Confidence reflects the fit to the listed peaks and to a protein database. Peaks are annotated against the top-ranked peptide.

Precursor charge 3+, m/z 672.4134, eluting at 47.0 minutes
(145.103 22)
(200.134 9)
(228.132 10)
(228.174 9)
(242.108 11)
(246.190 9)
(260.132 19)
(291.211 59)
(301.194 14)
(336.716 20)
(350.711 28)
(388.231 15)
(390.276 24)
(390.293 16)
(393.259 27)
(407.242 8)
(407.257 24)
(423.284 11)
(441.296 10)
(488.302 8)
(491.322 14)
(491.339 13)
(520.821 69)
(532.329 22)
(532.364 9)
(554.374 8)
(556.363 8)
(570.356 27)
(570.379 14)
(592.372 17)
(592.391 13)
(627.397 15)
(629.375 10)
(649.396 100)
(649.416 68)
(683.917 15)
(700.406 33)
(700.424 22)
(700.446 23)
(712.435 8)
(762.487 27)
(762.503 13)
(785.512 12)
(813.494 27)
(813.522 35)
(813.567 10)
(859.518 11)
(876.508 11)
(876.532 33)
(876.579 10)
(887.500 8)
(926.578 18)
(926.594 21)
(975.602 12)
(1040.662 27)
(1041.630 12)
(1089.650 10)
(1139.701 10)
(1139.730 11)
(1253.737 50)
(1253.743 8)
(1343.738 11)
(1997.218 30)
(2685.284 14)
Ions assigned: 649.396 = y5, 520.821 = b7 2+, 291.211 = y1, 876.532 = y7, 350.711 = b4 2+, 762.487 = y6, 813.494 = b5, 570.356 = b8 2+, 390.276 = y2, 407.257 = b5 2+, 700.424 = b4, 532.329 = b2, 926.594 = b6, 260.132 = b1, 592.372 = y4, 683.917 = b10 2+, 491.339 = y3, 785.512 = a5, 975.602 = y8, 629.375 = b3, 1139.701 = b8, 228.132 = internal-LN, 1089.650 = y9, 441.296 = internal-K[+144.1021]PA, 1253.743 = b9, 488.302 = y8 2+, 554.374 = internal-K[+144.1021]PAI, 712.435 = b11 2+
Best match: [+144.1021]-DK[+144.1021]PAILNVNIGTTVK[+144.1021], probability 99%
Modified residues: an iTRAQ 4-plex tag on the N-terminus, an iTRAQ 4-plex tag on K2 and an iTRAQ 4-plex tag on K15; Monoisotopic mass: 2014.2152 Da; Share of listed intensity explained: 51%; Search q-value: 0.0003; Source protein: Serine decarboxylase (SDC, Q9MA74); Protein positions: 240-254; Organism: Arabidopsis thaliana; Precursor neutral mass: 2014.218 Da; Stretches of unproven order: none

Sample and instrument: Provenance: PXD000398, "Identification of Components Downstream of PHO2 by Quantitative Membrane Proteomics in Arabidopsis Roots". The material is from Arabidopsis thaliana. The study searched for proteins downstream of the ubiquitin-conjugating enzyme PHO2 in Arabidopsis roots. It used iTRAQ-labelled quantitative membrane proteomics, comparing wild type and the pho2 mutant under two phosphate growth conditions, with SCX-fractionated replicate sets. Sample conditions: material: root; fraction: SCX fraction 48. Digestion of the proteins employed trypsin. For these measurements the instrument was TripleTOF 5600.